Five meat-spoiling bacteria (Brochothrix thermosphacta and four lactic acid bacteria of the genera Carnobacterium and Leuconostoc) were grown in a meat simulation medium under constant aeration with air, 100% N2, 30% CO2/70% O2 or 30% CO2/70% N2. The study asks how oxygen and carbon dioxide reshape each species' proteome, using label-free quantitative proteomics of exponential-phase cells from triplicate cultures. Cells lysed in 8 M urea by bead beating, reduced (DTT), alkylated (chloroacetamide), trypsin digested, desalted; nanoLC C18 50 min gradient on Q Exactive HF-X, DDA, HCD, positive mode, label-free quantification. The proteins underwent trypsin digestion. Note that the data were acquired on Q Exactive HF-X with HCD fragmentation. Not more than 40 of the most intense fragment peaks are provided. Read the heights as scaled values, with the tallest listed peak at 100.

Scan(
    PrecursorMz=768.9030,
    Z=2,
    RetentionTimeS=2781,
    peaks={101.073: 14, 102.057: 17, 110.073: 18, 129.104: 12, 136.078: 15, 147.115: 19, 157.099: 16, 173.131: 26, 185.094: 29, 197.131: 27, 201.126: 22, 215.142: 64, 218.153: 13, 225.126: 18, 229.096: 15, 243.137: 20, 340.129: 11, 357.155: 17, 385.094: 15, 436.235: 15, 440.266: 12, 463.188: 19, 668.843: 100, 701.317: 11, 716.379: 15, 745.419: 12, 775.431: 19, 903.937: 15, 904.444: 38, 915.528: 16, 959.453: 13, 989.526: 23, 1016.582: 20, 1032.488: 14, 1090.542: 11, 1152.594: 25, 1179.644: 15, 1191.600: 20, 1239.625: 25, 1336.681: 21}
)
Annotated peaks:
m/z 147.115: y1 +K
m/z 218.153: y2 +A
m/z 775.431: y7
m/z 989.526: y9 +DV
m/z 1152.594: y10 +Y
m/z 1239.625: y11 +S
m/z 1336.681: y12 +P
m/z 668.843: y12++
m/z 201.126: b2 +VT
m/z 129.104: y1-H2O
m/z 173.131: a2
m/z 463.188: internal PSYD
m/z 102.057: imm E
m/z 136.078: imm Y
Shortlist:
1. VTPSYDVDLTVEAK (confidence 99%)
Matched intensity: 42%
Backbone bonds with an ion: 7 of 13
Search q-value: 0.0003
Precursor neutral mass: 1535.791 Da
Order not fixed by the main ion series: V1-T2, D6-V7, D8-E12
Further peaks fit a co-eluting peptide: NNQYTGIDQEILK, charge 2, m/z 768.40; its peaks: b2 229.096, b3 357.155, y6 745.419, y8 915.528, y10 1179.644